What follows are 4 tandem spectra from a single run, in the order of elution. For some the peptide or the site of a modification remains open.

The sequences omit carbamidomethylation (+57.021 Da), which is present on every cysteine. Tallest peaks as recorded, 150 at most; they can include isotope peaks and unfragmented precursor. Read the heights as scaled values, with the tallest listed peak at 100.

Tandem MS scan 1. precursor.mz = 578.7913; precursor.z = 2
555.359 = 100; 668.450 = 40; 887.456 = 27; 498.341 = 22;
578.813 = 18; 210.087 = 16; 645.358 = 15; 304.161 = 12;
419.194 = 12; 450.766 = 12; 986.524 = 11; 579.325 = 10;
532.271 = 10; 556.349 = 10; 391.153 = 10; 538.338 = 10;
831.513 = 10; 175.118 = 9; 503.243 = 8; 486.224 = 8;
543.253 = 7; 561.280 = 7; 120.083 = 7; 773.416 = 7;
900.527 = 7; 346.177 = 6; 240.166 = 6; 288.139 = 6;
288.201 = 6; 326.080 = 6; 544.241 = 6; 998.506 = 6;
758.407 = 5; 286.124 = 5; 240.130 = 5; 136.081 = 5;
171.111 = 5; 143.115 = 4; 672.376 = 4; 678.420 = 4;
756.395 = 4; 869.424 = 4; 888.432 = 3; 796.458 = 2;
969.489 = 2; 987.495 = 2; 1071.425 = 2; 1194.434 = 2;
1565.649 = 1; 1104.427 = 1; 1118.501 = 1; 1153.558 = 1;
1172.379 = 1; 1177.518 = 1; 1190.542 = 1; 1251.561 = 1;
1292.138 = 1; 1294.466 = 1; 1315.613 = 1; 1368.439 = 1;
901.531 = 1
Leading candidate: GTS[Phospho]YLGPLIR
Conf.: 98%
Matched intensity: 45%; Backbone bonds with an ion: 7 of 9; Residues the ladder does not order: G1-T2, P7-L8
Annotated peaks: int(LG) at 171.111, y(1) at 175.118, y(2) at 288.201, b(3) at 326.080, y(8)-H3PO4++ at 450.766, y(4) at 498.341, y(5)-NH3 at 538.338, y(5) at 555.359, y(6) at 668.450, y(7) at 831.513, y(8)-H3PO4 at 900.527, y(8)-H3PO4 13C at 901.531, y(8) at 998.506

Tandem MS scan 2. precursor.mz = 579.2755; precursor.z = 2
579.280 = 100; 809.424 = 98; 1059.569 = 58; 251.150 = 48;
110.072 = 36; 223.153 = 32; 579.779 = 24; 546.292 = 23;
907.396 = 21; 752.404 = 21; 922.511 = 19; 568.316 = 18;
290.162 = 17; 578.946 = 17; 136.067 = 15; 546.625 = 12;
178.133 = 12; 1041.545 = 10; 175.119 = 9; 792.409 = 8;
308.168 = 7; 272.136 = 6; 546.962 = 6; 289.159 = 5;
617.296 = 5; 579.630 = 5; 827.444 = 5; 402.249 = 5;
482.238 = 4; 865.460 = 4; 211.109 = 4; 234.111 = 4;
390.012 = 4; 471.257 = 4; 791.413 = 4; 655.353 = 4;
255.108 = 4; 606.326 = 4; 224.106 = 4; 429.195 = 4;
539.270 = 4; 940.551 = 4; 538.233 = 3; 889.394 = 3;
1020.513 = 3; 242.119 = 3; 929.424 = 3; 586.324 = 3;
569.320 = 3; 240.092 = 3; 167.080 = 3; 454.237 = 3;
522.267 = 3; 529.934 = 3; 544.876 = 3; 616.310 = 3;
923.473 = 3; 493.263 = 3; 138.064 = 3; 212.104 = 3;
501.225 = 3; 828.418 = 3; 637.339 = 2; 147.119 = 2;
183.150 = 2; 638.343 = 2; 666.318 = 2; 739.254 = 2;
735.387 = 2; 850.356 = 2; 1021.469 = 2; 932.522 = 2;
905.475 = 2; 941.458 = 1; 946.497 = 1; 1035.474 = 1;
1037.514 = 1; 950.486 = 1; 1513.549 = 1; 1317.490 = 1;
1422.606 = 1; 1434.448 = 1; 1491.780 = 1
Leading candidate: HLGPS[Phospho]PSLNR
Conf.: 55%
Next best: HLGPSPS[Phospho]LNR (40%)
Annotated peaks under the best match: immonium H at 110.072, y(1) at 175.119, a(2) at 223.153, b(2) at 251.150, y(2)-NH3 at 272.136, y(2) at 289.159, b(3)-H2O at 290.162, b(3) at 308.168, y(3) at 402.249, y(4)-H2O at 471.257, y(5)-H2O at 568.316, y(5)-H2O 13C at 569.320, y(5) at 586.324, y(6)-H3PO4 at 655.353, y(7)-H3PO4 at 752.404, y(8)-H3PO4 at 809.424, y(8)-H2O at 889.394, y(8) at 907.396, y(9)-H3PO4 at 922.511

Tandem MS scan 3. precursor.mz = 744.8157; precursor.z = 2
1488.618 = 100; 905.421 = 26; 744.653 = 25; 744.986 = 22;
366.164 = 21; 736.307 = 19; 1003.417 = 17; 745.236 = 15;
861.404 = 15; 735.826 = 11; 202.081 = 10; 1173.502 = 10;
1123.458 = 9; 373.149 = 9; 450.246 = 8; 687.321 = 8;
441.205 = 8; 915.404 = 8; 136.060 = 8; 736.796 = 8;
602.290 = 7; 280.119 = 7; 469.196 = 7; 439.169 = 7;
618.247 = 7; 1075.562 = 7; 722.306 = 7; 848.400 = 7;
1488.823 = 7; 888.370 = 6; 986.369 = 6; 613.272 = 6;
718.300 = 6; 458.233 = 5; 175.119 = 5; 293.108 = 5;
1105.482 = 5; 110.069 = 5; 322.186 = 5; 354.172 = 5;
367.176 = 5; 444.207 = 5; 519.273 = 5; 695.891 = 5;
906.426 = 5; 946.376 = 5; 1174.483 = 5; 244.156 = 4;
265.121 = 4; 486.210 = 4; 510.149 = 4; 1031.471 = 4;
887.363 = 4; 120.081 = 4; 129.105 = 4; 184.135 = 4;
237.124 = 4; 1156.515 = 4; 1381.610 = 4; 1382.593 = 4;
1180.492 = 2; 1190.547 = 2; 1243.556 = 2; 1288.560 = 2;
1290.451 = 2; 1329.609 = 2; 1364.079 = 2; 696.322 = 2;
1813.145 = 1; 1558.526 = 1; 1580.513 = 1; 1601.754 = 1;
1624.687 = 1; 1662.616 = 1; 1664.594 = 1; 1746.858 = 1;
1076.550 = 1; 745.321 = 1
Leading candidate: NSNGIGNNTS[Phospho]GAFR
Conf.: 90%
Next best: NSNGIGNNT[Phospho]SGAFR (5%)
Matched intensity: 43%; Backbone bonds with an ion: 9 of 13; Residues the ladder does not order: N1-S2, T9-S10, G11-A12
Annotated peaks under the best match: immonium F at 120.081, y(1) at 175.119, b(2) at 202.081, y(2) at 322.186, b(4) at 373.149, y(4) at 450.246, b(5)-NH3 at 469.196, y(5)-H3PO4 at 519.273, y(6) at 718.300, prec-NH3++ at 736.307, y(8)-H3PO4 at 848.400, y(9)-H3PO4 at 905.421, y(9)-H3PO4 13C at 906.426, y(8) at 946.376, y(9)-NH3 at 986.369, y(9) at 1003.417, y(11) at 1173.502, prec at 1488.618

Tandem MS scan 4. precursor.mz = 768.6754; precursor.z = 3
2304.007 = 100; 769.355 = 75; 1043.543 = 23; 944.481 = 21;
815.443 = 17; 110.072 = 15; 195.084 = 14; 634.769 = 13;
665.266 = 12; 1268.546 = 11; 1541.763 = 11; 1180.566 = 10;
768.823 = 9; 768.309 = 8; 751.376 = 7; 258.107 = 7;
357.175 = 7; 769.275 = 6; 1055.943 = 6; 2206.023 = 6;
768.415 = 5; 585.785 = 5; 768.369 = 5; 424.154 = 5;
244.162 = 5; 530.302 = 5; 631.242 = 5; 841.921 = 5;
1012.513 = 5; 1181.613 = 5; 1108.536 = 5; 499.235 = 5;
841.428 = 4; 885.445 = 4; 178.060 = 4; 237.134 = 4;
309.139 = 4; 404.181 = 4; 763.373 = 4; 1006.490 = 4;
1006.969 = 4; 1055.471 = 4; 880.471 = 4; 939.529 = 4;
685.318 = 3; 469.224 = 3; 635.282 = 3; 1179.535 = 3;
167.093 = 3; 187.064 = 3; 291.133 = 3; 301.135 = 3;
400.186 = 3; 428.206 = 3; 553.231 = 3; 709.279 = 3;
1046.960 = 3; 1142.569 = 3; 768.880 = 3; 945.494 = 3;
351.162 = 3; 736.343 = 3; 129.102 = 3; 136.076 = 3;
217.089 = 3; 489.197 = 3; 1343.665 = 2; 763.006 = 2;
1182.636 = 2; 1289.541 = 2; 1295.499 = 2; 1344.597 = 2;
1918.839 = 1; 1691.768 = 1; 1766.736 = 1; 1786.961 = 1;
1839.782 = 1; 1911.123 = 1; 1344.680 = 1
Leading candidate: GHNDTGT[Phospho]PTYHVEGEVIQNR
Conf.: 80%
Next best: GHNDT[Phospho]GTPTYHVEGEVIQNR (10%)
Annotated peaks under the best match: immonium H at 110.072, immonium Y at 136.076, a(2) at 167.093, b(2) at 195.084, y(3)-NH3 at 400.186, b(4) at 424.154, y(4) at 530.302, b(11)++ at 631.242, b(7)-H3PO4 at 665.266, prec-NH3+++ at 763.006, y(7) at 815.443, y(15)-H3PO4++ at 841.428, y(8) at 944.481, y(18)-H3PO4++ at 1006.490, y(9) at 1043.543, y(18)-NH3++ at 1046.960, y(18)++ at 1055.471, y(11) at 1343.665, y(13) at 1541.763, prec at 2304.007

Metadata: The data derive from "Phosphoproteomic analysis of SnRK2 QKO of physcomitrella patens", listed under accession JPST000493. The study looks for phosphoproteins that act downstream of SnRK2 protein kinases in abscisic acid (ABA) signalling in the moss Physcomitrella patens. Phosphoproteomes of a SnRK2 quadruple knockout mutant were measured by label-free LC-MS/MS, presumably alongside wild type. The sample: organism: Physcomitrella patens. The protein sample was treated with trypsin for digestion. The instrument was TripleTOF 5600.